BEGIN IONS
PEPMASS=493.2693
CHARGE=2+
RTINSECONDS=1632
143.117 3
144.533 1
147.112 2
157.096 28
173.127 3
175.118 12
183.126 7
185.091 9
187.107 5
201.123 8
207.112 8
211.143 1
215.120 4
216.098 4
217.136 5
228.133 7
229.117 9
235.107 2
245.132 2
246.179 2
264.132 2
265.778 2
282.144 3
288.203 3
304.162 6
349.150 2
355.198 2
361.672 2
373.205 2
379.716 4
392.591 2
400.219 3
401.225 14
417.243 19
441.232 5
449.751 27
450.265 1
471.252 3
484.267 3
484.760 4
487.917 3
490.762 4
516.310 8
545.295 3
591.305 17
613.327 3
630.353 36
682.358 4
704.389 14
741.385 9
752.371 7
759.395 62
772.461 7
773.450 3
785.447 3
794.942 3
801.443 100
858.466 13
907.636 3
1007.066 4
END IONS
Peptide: SPPLSSLER
P(correct): 99%
Calculated monoisotopic mass: 984.5240 Da | Share of listed intensity explained: 50% | Cleavages seen: 7 of 8 | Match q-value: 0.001 | Measured neutral mass: 984.524 Da | Stretches of unproven order: none
Peak labels: 175.118 (y1) | 304.162 (y2) | 417.243 (y3) | 591.305 (y5) | 704.389 (y6) | 801.443 (y7) | 401.225 (y7^2+) | 449.751 (y8^2+) | 185.091 (b2) | 282.144 (b3) | 400.219 (y3-NH3) | 264.132 (b3-H2O) | 157.096 (a2) | 173.127 (internal LS-CO) | 201.123 (internal LS) | 211.143 (internal PL)

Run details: In terms of species, the sample is from Arabidopsis thaliana. Sample details: material: cell suspension culture; extract: GSrhino affinity purification, on-bead digest. Protease for the digest: trypsin. The experiment used Q Exactive as its mass spectrometer.